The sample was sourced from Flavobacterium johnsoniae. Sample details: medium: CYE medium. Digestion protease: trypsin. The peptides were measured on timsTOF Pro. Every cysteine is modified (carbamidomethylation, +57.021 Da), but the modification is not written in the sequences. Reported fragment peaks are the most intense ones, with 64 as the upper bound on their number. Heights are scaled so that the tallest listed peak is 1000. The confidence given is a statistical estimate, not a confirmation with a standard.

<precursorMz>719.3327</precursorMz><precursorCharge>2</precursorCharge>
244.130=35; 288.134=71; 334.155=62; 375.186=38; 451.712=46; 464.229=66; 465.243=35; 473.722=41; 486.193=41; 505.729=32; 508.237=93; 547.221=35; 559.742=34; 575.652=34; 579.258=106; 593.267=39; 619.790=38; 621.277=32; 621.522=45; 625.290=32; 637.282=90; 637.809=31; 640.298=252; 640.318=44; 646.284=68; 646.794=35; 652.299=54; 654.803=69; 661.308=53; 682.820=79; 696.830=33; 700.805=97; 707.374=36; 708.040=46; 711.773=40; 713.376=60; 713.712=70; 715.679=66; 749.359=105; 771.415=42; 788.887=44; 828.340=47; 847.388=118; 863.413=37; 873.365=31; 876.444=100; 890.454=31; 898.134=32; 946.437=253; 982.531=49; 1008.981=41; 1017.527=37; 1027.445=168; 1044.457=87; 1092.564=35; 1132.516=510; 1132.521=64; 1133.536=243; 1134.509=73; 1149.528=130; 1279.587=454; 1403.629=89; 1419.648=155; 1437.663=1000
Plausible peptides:
1. ASFWT(-18.01)NGIDSETK: 0.60
Peak annotations: 464.229 [y4] | 579.258 [y5] | 749.359 [y7] | 375.186 [y7^2+] | 863.413 [y8] | 946.437 [y9] | 473.722 [y9^2+] | 1132.521 [y10] | 1279.587 [y11] | 640.298 [y11^2+] | 288.134 [b3-18] | 1044.457 [b10-17] | 1437.663 [prec]